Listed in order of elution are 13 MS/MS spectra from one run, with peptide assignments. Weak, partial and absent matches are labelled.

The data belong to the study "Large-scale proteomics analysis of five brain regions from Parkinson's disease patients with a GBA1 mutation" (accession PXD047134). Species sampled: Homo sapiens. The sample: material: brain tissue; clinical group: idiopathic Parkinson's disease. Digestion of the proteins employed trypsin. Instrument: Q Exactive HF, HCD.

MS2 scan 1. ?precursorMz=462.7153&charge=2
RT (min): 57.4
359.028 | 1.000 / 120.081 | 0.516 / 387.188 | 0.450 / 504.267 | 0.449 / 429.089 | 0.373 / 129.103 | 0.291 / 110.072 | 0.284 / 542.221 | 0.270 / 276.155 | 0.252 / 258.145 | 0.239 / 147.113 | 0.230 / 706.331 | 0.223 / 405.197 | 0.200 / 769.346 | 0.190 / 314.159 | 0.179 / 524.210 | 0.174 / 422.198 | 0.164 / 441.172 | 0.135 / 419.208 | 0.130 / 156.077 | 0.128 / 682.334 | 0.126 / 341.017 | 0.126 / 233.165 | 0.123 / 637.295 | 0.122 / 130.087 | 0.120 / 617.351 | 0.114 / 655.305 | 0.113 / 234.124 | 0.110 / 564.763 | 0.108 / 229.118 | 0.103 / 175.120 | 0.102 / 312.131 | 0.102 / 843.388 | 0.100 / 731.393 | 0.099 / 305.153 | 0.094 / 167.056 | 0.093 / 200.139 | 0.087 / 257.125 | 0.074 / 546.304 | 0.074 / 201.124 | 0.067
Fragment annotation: none made
Sequence: unassigned

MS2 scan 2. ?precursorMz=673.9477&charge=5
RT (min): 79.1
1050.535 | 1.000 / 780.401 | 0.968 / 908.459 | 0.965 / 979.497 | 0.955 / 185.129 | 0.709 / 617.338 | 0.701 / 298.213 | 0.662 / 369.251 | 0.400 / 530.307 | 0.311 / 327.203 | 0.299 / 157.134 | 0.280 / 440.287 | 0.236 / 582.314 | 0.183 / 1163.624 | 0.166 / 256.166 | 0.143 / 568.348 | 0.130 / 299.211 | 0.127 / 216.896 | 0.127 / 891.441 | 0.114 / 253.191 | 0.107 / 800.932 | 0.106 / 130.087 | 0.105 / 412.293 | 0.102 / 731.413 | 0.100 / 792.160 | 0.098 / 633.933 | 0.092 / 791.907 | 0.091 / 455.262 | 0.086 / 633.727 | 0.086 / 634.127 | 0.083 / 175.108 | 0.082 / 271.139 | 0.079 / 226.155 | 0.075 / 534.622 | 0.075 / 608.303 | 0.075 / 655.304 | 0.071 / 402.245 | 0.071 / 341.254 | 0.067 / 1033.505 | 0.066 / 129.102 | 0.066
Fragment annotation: int AL-28 157.134; int AL 185.129; int IAA 256.166; int AAQ 271.139; int ALI 298.213; int ALIA 369.251; y3 402.245; y5 530.307; y11^2 582.314; y6 617.338; y7 780.401; y8-17 891.441; y8 908.459; y9 979.497; y10-17 1033.505; y10 1050.535; y11 1163.624
Sequence: M[Oxidation]AAGTLYTYPENWRAFKALIAAQYSGAQVR at M+2
Confidence: toss-up, 45%
Also possible: MAAGTLYTYPENW[Oxidation]RAFKALIAAQYSGAQVR at M+2 [long shot, 25%]; MAAGTLYTYP[Oxidation]ENWRAFKALIAAQYSGAQVR at M+2 [long shot, 20%]

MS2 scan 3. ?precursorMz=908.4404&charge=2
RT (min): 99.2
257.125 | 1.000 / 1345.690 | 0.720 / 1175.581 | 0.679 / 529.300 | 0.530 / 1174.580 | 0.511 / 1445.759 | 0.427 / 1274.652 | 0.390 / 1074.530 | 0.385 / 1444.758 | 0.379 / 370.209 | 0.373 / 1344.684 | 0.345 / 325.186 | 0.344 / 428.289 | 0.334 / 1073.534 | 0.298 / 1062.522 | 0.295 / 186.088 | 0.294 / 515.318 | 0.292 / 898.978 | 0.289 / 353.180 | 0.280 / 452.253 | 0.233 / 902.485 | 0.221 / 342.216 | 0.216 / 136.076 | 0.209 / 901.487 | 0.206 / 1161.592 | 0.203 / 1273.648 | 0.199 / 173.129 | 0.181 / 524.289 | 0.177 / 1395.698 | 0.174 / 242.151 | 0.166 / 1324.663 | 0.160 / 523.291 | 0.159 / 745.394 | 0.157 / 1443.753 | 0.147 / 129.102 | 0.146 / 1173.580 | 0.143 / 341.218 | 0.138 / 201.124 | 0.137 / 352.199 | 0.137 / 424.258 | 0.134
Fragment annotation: y1-18 129.102; Y immonium 136.076; a2 173.129; b2 201.124; y5 529.300; y9 1062.522; y10 1161.592; y11 1324.663; y12 1395.698
Sequence: SLGYAYVNYQQPVDAK
Confidence: very likely, 85%
Also possible: something else [long shot, 15%]
Elemental formula: C83H122N20O26
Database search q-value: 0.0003
Residues the ladder does not order: S1-L2, G3-Y4, N8-Q11, P12-K16

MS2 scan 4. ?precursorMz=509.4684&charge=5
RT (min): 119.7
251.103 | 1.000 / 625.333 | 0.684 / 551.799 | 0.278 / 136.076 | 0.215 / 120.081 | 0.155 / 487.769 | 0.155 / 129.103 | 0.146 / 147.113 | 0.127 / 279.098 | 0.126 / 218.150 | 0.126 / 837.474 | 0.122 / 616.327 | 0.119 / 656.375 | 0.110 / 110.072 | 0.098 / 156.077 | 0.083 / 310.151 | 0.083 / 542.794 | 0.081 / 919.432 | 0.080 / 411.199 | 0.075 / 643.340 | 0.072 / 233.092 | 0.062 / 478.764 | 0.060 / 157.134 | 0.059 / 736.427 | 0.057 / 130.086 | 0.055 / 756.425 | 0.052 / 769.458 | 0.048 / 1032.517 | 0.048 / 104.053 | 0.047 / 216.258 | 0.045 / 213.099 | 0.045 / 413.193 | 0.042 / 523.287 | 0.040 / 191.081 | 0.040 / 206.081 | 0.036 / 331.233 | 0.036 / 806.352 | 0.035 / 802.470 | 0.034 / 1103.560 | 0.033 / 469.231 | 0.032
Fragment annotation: M immonium 104.053; H immonium 110.072; Y immonium 136.076; y1 156.077; a2 157.134; y2 213.099; y3 310.151; y4 411.199; b8^2 469.231
Sequence: ALSDHHIYLEGTLLKPNMVTPGH
Confidence: toss-up, 60%
Also possible: something else [toss-up, 40%]

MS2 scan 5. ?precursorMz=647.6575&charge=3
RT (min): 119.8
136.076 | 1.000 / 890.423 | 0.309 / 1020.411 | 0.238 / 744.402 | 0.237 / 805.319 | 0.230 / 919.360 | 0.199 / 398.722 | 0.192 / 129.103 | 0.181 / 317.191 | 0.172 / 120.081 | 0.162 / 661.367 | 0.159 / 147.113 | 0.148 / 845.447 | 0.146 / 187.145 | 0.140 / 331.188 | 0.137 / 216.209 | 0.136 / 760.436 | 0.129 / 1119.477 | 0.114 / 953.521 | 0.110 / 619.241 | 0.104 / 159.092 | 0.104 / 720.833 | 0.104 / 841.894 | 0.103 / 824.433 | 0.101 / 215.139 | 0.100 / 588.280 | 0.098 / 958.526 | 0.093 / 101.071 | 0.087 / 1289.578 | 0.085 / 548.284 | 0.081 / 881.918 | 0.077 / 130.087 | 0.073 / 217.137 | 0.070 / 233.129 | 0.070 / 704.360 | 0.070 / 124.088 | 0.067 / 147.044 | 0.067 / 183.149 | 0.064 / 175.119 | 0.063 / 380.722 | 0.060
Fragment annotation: Q immonium 101.071; F immonium 120.081; y1 175.119; a2 187.145; b2 215.139; y12^2 704.360; y6 744.402; y7 845.447; y8 958.526
Sequence: LTDFGFCAQITPEQSKR
Confidence: very likely, 90%
Elemental formula: C85H133N23O27S
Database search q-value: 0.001
Residues the ladder does not order: L1-T2, D3-G5, F6-Q9, P12-K16

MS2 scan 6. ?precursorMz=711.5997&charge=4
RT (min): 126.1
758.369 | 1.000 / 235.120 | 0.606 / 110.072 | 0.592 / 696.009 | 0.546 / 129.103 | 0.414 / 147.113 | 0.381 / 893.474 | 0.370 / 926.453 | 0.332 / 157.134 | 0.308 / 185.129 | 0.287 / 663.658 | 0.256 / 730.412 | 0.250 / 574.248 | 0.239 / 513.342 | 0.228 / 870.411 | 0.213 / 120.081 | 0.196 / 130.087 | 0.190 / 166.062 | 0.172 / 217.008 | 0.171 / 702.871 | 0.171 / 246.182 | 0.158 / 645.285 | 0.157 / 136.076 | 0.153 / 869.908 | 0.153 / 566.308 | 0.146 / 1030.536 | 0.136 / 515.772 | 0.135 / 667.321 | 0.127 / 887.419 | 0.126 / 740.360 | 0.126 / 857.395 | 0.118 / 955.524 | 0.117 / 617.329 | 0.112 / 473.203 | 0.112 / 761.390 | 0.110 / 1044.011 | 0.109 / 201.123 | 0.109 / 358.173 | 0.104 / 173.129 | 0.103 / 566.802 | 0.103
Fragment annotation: H immonium 110.072; F immonium 120.081; y1-18 129.103; y1-17 130.087; Y immonium 136.076; y1 147.113; a2 157.134; b2 185.129; int PH 235.120; y2 246.182; int DKN 358.173; int DKND 473.203; y8^2 515.772; y5 617.329; y16^3 663.658; y17^3 696.009; y6 730.412; b7-18 740.360; b7 758.369; y14^2 869.908; y14^2 M+1 870.411; y7 893.474; y15^2 926.453; y8 1030.536
Sequence: LATDKNDPHLCDFIETHYLNEQVK
Confidence: very likely, 90%
Elemental formula: C125H191N33O41S
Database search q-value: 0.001
Residues the ladder does not order: L1-A2, T3-D7, C11-T16, N20-Q22

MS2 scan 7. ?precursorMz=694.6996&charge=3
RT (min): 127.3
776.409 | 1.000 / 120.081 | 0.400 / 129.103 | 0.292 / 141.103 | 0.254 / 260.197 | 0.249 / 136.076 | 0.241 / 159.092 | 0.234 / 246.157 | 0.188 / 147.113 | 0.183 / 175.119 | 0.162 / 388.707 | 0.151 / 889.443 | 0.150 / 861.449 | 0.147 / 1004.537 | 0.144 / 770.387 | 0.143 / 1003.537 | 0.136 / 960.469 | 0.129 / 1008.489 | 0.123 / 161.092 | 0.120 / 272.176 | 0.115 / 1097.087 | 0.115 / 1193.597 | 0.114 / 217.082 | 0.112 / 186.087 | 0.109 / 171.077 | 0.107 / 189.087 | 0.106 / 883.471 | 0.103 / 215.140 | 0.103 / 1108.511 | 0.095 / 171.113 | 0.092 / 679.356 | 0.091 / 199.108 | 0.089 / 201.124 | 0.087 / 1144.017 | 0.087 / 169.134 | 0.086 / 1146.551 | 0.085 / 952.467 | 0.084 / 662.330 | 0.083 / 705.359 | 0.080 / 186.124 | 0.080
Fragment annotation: F immonium 120.081; Y immonium 136.076; y1 175.119; int AN 186.087; y6^2 388.707; y5-17 662.330; y5 679.356; b6 705.359; y6 776.409; b8 861.449; y8 1003.537; y8 M+1 1004.537; b11 1193.597
Sequence: KNLEGYVGFANLPNQVYR
Confidence: very likely, 90%
Elemental formula: C95H144N26O27
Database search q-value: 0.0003
Residues the ladder does not order: K1-Y6, V7-G8, F9-A10, N14-Y17

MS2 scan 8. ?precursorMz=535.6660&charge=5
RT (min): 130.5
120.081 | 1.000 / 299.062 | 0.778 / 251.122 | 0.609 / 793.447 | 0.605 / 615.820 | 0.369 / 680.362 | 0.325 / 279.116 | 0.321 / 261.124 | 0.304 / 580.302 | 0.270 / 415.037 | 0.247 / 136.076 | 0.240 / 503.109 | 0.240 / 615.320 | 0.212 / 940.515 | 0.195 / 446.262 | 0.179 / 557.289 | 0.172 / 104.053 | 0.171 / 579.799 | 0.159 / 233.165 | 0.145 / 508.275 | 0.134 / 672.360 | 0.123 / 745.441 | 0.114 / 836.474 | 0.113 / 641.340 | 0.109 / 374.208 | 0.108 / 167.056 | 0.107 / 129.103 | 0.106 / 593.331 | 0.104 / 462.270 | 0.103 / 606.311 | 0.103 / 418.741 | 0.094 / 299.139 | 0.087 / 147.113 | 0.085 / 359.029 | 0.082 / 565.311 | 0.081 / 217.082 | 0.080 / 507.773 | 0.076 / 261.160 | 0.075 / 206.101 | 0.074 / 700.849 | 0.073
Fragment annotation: F immonium 120.081; y1-18 129.103; y1 147.113; y7^2 418.741; y15^3 557.289; y16^3 606.311; y7 836.474
Sequence: ANDDLLSEFPDKFGSCVPHTTRPK
Confidence: toss-up, 45%
Also possible: something else [toss-up, 55%]

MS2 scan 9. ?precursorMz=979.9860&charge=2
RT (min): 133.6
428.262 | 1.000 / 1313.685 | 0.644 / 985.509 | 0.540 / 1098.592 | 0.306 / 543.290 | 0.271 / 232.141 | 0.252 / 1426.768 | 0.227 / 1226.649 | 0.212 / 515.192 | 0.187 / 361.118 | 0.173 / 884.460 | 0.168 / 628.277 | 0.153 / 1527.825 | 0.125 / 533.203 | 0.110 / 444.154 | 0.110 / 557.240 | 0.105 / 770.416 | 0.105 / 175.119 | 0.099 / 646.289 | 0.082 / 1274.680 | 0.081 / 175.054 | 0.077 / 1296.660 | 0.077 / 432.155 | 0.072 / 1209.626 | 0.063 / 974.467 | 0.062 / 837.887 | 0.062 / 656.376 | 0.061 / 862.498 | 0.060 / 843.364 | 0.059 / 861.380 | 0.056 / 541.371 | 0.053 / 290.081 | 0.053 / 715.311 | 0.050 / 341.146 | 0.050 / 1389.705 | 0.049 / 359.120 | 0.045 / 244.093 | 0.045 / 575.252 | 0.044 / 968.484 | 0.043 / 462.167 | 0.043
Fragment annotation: b2 175.054; y1 175.119; y2 232.141; int CAD 290.081; b4 361.118; y4 428.262; b5 432.155; b6-18 515.192; b6 533.203; y5 543.290; b7-18 628.277; b7 646.289; y6 656.376; b8-18 715.311; y7 770.416; b9-18 843.364; b9 861.380; y8 884.460; y9-17 968.484; b10 974.467; y9 985.509; y10 1098.592; y11-17 1209.626; y11 1226.649; y12-17 1296.660; y12 1313.685; y13 1426.768; y14 1527.825
Sequence: ACADATLSQITNNIDPVGR
Confidence: near certain, 99%
Elemental formula: C80H135N25O30S
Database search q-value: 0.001
Residues the ladder does not order: A1-C2, A3-D4, P16-V17

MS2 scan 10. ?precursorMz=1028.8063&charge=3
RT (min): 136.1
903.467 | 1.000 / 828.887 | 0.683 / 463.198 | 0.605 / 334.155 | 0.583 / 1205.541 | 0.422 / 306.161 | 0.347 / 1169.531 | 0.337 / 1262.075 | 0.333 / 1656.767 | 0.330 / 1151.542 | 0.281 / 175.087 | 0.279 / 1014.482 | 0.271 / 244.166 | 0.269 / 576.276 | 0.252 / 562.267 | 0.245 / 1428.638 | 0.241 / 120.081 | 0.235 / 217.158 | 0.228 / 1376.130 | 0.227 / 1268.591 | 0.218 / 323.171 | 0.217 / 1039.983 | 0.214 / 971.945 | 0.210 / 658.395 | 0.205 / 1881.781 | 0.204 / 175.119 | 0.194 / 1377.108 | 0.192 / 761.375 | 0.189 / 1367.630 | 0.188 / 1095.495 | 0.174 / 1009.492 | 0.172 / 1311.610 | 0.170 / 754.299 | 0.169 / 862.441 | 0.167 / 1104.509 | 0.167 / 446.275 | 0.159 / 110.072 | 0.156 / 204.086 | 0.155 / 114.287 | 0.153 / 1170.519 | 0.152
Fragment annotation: H immonium 110.072; F immonium 120.081; y1 175.119; a2 306.161; b2 334.155; b3 463.198; b4 562.267; y10^2 576.276; y5 658.395; y15^2 828.887; y9 1014.482; y19^2 1039.983; y20-18^2 1095.495; y20^2 1104.509; y10 1151.542; y22^2 1205.541; y23^2 1262.075; y24^2 1311.610; y25-17^2 1367.630; y25^2 1376.130; b12 1428.638; y15 1656.767
Sequence: FWEVISDEHGIDPTGSYHGD[Dehydrated]SDLQLER
Confidence: long shot, 15%
Also possible: FWEVISDEHGIDPTGSYHGDSD[Dehydrated]LQLER [long shot, 15%]; something else [likely, 70%]

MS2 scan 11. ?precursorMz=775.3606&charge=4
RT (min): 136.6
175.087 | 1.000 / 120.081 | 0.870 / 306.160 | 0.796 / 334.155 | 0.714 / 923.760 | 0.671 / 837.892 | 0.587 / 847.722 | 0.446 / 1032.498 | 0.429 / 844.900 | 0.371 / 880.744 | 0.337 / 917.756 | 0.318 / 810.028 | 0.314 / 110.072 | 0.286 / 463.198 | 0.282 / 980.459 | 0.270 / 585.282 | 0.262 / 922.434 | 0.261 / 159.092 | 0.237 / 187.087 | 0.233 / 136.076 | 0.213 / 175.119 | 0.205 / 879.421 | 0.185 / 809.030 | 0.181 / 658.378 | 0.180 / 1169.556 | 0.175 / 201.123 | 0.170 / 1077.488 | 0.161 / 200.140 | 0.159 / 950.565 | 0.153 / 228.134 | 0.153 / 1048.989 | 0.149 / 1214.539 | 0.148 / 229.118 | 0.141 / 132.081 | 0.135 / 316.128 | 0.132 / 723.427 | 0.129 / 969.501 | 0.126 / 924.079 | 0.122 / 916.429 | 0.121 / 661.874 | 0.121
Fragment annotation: H immonium 110.072; F immonium 120.081; Y immonium 136.076; W immonium 159.092; y1 175.119; int IS 201.123; int EV 229.118; a2 306.160; int WE 316.128; b2 334.155; b3 463.198; y10^2 585.282; y15^2 844.900; y24^3 879.421; y25^3 922.434; y9 1032.498; y10 1169.556
Sequence: FWEVISD[Dehydrated]EHGIDPTGTYHGDSDLQLER
Confidence: long shot, 15%
Also possible: FWEVISDEHGID[Dehydrated]PTGTYHGDSDLQLER [long shot, 15%]; something else [likely, 70%]

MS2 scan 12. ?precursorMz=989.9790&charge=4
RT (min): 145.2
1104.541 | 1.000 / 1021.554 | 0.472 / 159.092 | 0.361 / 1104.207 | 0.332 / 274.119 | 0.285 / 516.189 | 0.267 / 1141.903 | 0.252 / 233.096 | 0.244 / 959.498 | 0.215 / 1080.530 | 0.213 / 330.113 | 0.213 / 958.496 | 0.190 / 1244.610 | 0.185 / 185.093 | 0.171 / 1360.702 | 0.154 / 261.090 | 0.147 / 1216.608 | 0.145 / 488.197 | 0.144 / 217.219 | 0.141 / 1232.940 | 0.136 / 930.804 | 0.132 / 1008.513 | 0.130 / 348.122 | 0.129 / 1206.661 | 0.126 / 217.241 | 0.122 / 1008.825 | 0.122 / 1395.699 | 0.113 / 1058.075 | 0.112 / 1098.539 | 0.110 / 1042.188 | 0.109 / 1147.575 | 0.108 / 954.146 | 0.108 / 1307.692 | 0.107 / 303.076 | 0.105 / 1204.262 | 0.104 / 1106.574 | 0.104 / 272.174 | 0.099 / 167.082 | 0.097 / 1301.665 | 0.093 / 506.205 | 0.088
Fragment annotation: W immonium 159.092; a2 233.096; b2 261.090; int SW 274.119; b3-18 330.113; b3 348.122; b4-18 516.189; y28^3 954.146; y20^2 1008.513; y10 1021.554; y30^3 1042.188; y31^3 1080.530; y32^3 1104.207; y32^3 M+1 1104.541; y33^3 1141.903; y22^2 1147.575; y12 1206.661; y35^3 1232.940; y24^2 1244.610; y13 1307.692
Sequence: EMSWIADTYASTIGHYDINAHACVTGKPISQGGIHGR
Confidence: very likely, 90%
Elemental formula: C172H262N50O54S2
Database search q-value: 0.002
Residues the ladder does not order: E1-M2, T8-Y9, A10-I13, G14-H15, Y16-D17, I18-V24, G26-K27, P28-R37

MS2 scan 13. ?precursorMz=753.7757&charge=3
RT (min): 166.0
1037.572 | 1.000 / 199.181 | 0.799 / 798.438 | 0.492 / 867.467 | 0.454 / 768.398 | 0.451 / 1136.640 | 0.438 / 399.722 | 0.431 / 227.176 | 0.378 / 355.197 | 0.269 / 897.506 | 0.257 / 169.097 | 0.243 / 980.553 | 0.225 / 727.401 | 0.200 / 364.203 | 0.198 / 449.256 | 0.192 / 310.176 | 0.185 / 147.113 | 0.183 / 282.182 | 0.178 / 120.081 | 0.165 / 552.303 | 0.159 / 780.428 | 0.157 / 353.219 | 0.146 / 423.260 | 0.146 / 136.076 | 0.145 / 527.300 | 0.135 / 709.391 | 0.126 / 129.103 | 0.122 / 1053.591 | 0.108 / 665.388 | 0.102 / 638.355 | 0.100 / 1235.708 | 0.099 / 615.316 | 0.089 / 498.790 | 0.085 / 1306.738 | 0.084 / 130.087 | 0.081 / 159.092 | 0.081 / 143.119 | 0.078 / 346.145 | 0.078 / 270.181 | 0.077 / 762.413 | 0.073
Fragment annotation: y1-18 129.103; y1-17 130.087; Y immonium 136.076; y1 147.113; int PA 169.097; a2 199.181; b2 227.176; int AVV 270.181; int IPA 282.182; y2 310.176; int CLE 346.145; int PAIA 353.219; y3 423.260; y4 552.303; y5 665.388; y6 768.398; y7 867.467; y8 980.553; y9 1037.572; y10 1136.640; y11 1235.708; y12 1306.738
Sequence: IIPAIATTTAAVVGLVCLELYK
Confidence: near certain, 99%
Elemental formula: C105H179N23O29S
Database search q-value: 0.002
Residues the ladder does not order: P3-A10